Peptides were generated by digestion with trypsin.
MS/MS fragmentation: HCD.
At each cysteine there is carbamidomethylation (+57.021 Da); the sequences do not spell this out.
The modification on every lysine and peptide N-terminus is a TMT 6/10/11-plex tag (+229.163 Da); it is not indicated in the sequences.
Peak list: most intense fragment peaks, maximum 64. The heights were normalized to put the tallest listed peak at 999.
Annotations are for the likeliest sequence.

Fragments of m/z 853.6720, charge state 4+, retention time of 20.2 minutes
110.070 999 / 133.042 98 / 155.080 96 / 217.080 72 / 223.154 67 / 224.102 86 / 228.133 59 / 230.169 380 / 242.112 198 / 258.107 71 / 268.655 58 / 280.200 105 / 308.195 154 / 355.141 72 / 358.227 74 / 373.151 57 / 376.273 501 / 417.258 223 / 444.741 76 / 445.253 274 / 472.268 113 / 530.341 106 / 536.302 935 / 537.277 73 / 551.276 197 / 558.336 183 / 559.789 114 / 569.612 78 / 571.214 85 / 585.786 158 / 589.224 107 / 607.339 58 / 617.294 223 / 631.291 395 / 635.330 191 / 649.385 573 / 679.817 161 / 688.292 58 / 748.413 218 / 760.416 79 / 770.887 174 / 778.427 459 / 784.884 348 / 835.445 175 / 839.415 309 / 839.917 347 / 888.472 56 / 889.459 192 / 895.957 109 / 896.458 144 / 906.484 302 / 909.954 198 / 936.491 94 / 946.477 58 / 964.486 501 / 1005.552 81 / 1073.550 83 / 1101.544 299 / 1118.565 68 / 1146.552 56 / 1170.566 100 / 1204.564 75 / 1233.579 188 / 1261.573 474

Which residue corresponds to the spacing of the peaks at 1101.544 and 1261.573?
The separation is 160.029, consistent with cysteine (C) with carbamidomethylation at residue mass 160.031.

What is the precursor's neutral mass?
The expression (m/z − 1.00728) × 4 evaluates to 3410.659 Da.

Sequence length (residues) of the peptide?
Length: 25 residues.

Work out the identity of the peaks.
376.273	y1
536.302	y2
268.655	y2(2+)
649.385	y3
778.427	y4
906.484	y5
1005.552	y6
358.227	b1
472.268	b2
635.330	b3
748.413	b4
835.445	b5
964.486	b6
1101.544	b7
551.276	b7(2+)
1261.573	b8
631.291	b8(2+)
679.817	b9(2+)
784.884	b11(2+)
909.954	b13(2+)
760.416	y4-18
888.472	y5-18
889.459	y5-17
444.741	y5-18(2+)
946.477	b6-18
607.339	a3
936.491	a6
1073.550	a7
1233.579	a8
155.080	internal PG
217.080	internal SE
224.102	internal PGS-18
228.133	internal VQ
242.112	internal PGS
258.107	internal QE
308.195	internal PPL
355.141	internal CPP
373.151	internal PGSM
445.253	internal PPLH
558.336	internal PPLHI
589.224	internal PGSMSE
110.070	imm H
133.042	imm C(cam)
230.169	intact tag

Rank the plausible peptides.
#1 QNYLSEHCPPLHIPGSMSEVQELCK (99%)

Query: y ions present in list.
y1, y2, y3, y4, y5 and y6.

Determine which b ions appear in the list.
b1, b2, b3, b4, b5, b6, b7, b8, b9, b11 and b13.

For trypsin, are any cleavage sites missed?
There are none.